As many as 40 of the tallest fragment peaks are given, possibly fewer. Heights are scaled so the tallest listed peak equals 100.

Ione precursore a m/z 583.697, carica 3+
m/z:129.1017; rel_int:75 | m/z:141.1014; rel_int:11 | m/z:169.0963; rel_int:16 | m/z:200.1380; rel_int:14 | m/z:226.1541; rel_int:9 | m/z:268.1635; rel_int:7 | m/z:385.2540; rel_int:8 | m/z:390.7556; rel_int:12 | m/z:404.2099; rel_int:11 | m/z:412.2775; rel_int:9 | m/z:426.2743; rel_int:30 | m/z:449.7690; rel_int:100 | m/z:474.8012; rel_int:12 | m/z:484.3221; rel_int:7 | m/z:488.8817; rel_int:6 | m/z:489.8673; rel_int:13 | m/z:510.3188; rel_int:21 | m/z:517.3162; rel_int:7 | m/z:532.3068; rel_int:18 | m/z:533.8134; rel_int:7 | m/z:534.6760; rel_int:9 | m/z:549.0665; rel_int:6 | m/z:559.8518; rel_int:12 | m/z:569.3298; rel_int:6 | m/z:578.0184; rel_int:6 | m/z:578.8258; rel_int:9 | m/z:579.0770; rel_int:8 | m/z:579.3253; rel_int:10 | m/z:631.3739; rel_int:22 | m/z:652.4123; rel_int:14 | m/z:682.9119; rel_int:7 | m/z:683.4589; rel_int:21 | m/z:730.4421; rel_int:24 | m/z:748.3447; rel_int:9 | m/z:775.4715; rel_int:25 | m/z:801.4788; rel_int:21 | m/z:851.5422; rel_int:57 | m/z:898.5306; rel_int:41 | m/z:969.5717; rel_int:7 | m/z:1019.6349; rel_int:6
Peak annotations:
141.1014  int(AP-28)
169.0963  int(AP)
200.1380  b2
268.1635  int(VAP)
385.2540  b4
390.7556  b8^2+
404.2099  y3
426.2743  b9^2+
449.7690  y8^2+
474.8012  b10^2+
484.3221  int(VKKQ)
510.3188  b11^2+
517.3162  y15^3+
532.3068  y4
533.8134  y10^2+
559.8518  b12^2+
569.3298  y11^2+
578.0184  p-17^3+
631.3739  y5
682.9119  y13^2+
683.4589  b7
730.4421  y6
775.4715  y15^2+
801.4788  y7
851.5422  b9
898.5306  y8
969.5717  y9
1019.6349  b11
Peptide: AKGKKVAPAPAVVKKQE
Probability correct: 0.99
Formula: C79H141N23O21
Theoretical neutral mass: 1748.0672 Da
Share of listed intensity explained: 75%
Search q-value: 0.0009
Protein match: Large ribosomal subunit protein eL8 (RPL7A, P62424)
Taxon: Homo sapiens
Stretches of unproven order: A1-K2, G3-K4, K5-V6, K15-E17

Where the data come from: Sample from Homo sapiens. Sample details: material: tumor tissue; clinical group: clear cell renal cell carcinoma; extract: HLA class II peptides (Tü39 and L243 immunoprecipitation). Note that the peptides were measured with no protease digestion. Precursors were fragmented using HCD; instrument: LTQ Orbitrap.